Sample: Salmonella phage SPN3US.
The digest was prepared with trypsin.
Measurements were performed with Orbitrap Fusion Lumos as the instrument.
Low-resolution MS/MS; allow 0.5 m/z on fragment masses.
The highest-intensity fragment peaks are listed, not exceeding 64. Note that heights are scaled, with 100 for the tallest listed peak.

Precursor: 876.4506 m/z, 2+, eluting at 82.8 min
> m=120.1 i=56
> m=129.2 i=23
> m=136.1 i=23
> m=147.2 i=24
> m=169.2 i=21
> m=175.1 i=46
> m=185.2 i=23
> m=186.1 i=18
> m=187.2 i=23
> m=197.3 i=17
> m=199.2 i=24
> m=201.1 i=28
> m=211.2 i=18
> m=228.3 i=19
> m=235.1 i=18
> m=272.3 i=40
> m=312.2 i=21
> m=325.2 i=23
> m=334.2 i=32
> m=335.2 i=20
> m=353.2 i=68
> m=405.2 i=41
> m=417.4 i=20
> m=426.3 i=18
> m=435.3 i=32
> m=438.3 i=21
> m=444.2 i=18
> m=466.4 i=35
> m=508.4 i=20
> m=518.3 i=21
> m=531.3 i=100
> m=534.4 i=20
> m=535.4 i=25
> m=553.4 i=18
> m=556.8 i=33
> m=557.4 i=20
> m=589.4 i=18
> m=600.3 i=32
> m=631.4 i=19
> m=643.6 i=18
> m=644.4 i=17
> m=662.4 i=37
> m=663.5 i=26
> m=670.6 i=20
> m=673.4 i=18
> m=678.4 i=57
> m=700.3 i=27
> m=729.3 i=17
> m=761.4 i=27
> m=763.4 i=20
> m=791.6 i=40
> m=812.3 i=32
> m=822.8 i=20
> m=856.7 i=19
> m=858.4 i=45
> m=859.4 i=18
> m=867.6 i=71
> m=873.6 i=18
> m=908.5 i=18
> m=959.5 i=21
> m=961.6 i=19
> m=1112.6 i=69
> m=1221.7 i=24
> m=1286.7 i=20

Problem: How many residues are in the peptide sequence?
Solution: Length: 15 residues.

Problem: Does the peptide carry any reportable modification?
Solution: Affirmative: cyclisation to pyroglutamate on the N-terminus and carbamidomethylation on C14.

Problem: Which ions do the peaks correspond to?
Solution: y1 +R = 175.1, y4 +PVC[+57.0215] = 531.3, y5 +F = 678.4, y6 +L = 791.6, y8++ +HS = 508.4, y9 +P = 1112.6, y9++ = 556.8, y10++ +S = 600.3, y11 +S = 1286.7, b3 +[-17.0265]-QQL = 353.2, b4 +L = 466.4, b5 +S = 553.4, b9 = 961.6, b11 +LF = 1221.7, b5-H2O = 535.4, a3 = 325.2, a4 = 438.3, y2 or b3-H2O = 335.2, prec-H2O++ = 867.6, Imm-F = 120.1

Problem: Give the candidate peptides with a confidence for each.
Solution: [-17.0265]-QQLLSSPHSLFPVC[+57.0215]R (very high, 99%)